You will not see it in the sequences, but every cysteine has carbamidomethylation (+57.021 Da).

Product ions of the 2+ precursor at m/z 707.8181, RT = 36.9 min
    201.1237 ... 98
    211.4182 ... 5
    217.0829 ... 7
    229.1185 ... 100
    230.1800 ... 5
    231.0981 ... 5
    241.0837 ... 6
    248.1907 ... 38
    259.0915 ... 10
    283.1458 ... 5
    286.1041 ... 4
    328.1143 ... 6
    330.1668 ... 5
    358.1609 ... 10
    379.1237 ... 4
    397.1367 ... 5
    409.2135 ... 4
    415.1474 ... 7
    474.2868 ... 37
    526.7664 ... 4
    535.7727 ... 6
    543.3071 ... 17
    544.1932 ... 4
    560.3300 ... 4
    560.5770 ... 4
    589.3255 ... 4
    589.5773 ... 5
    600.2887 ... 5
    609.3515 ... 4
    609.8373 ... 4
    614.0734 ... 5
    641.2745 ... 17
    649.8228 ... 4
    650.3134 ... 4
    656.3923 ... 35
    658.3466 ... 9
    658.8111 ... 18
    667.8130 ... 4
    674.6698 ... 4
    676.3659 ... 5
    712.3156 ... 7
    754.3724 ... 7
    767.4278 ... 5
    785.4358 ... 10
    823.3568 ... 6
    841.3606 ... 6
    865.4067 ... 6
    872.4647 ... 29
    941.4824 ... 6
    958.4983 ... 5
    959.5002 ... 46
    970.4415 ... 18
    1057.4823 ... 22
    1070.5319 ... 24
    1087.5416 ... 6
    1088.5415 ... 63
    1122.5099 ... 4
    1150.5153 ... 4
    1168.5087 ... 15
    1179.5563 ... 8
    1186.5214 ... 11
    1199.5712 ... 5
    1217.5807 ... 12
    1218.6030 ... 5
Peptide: VEESSEIS[Phospho]PEPK[Label:2H(4)]
Confidence: almost certain, 99%
Modifications: phosphorylation on S8 and a SILAC label on K12; Intensity explained: 71%; Protein match: Ubiquitin carboxyl-terminal hydrolase 1 (USP1, O94782); Taxon: Homo sapiens
Assignments:
    201.1237 ... 98 <a2>
    211.4182 ... 5 <unknown>
    217.0829 ... 7 <ES internal>
    229.1185 ... 100 <b2>
    230.1800 ... 5 <y2-H2O>
    231.0981 ... 5 <EE-CO internal>
    241.0837 ... 6 <EE-H2O internal>
    248.1907 ... 38 <y2>
    259.0915 ... 10 <EE internal>
    283.1458 ... 5 <unknown>
    286.1041 ... 4 <unknown>
    328.1143 ... 6 <unknown>
    330.1668 ... 5 <a3>
    358.1609 ... 10 <b3>
    379.1237 ... 4 <unknown>
    397.1367 ... 5 <unknown>
    409.2135 ... 4 <unknown>
    415.1474 ... 7 <unknown>
    474.2868 ... 37 <y4>
    526.7664 ... 4 <unknown>
    535.7727 ... 6 <unknown>
    543.3071 ... 17 <y5-H3PO4>
    544.1932 ... 4 <unknown>
    560.3300 ... 4 <unknown>
    560.5770 ... 4 <unknown>
    589.3255 ... 4 <unknown>
    589.5773 ... 5 <unknown>
    600.2887 ... 5 <unknown>
    609.3515 ... 4 <unknown>
    609.8373 ... 4 <unknown>
    614.0734 ... 5 <unknown>
    641.2745 ... 17 <unknown>
    649.8228 ... 4 <unknown>
    650.3134 ... 4 <unknown>
    656.3923 ... 35 <y6-H3PO4>
    658.3466 ... 9 <unknown>
    658.8111 ... 18 <unknown>
    667.8130 ... 4 <unknown>
    674.6698 ... 4 <unknown>
    676.3659 ... 5 <unknown>
    712.3156 ... 7 <unknown>
    754.3724 ... 7 <y6>
    767.4278 ... 5 <unknown>
    785.4358 ... 10 <y7-H3PO4>
    823.3568 ... 6 <unknown>
    841.3606 ... 6 <unknown>
    865.4067 ... 6 <y7-H2O>
    872.4647 ... 29 <y8-H3PO4>
    941.4824 ... 6 <unknown>
    958.4983 ... 5 <unknown>
    959.5002 ... 46 <y9-H3PO4>
    970.4415 ... 18 <y8>
    1057.4823 ... 22 <y9>
    1070.5319 ... 24 <unknown>
    1087.5416 ... 6 <unknown>
    1088.5415 ... 63 <y10-H3PO4>
    1122.5099 ... 4 <unknown>
    1150.5153 ... 4 <unknown>
    1168.5087 ... 15 <y10-H2O>
    1179.5563 ... 8 <unknown>
    1186.5214 ... 11 <y10>
    1199.5712 ... 5 <unknown>
    1217.5807 ... 12 <y11-H3PO4>
    1218.6030 ... 5 <unknown>

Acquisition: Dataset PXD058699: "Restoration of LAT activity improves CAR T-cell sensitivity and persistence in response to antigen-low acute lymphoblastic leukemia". Sampled organism(s): Homo sapiens. The sample: strain: Jurkat (CD22BBz CAR clone) co-incubated with NALM6; material: cells; time: 15 min co-incubation; extract: phosphopeptides (TiO2 and Fe-NTA enrichment); fraction: high pH fraction 5. The sample was digested using trypsin. Acquired on Q Exactive HF-X with HCD.